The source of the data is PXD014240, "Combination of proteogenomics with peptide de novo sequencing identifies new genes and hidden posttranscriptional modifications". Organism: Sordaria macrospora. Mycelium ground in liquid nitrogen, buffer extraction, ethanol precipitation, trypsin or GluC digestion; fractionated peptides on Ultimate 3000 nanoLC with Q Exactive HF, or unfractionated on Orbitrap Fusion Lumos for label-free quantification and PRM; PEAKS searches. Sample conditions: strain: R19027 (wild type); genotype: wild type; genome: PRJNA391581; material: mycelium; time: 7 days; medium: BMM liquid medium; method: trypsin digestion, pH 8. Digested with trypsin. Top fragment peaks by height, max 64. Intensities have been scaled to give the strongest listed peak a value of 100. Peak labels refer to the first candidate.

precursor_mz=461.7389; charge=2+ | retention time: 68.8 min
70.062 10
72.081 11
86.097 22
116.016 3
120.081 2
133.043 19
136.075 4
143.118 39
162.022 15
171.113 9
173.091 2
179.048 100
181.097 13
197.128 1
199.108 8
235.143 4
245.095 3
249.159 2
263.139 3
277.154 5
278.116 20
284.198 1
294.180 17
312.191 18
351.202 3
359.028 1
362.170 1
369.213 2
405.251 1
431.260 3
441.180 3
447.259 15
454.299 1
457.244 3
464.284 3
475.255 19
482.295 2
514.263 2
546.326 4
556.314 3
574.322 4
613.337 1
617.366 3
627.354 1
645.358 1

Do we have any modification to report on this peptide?
Reportable modification: yes; carbamidomethylation on C8.

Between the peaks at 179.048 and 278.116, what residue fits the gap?
Delta = 99.068; match: valine (V) (residue mass 99.068).

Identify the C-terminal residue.
It is cysteine (C).

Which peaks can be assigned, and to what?
y1 179.048
y2 278.116
y3 441.180
b2 171.113
b4 369.213
b5 482.295
b6 645.358
b4-18 351.202
b5-18 464.284
b6-18 627.354
a2 143.118
a5 454.299
a6 617.366
internal PT-18 181.097
internal PT 199.108
internal YV-28 235.143
internal LY-28 249.159
internal YV 263.139
internal LY 277.154
internal LPT-18 294.180
internal LPT 312.191
internal PTLY 475.255
internal PTLYV 574.322
V immonium 72.081
L/I immonium 86.097
C(cam) immonium 133.043
Y immonium 136.075

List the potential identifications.
GLPTLYVC(cam)
Confidence in the match: almost certain

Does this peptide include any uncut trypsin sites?
The peptide contains none.

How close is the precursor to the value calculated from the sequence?
With a calculated m/z of 461.7388, the error comes to +0.3 ppm.

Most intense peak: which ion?
Peak m/z 179.048 -> y1: the last residue (C), charge 1+.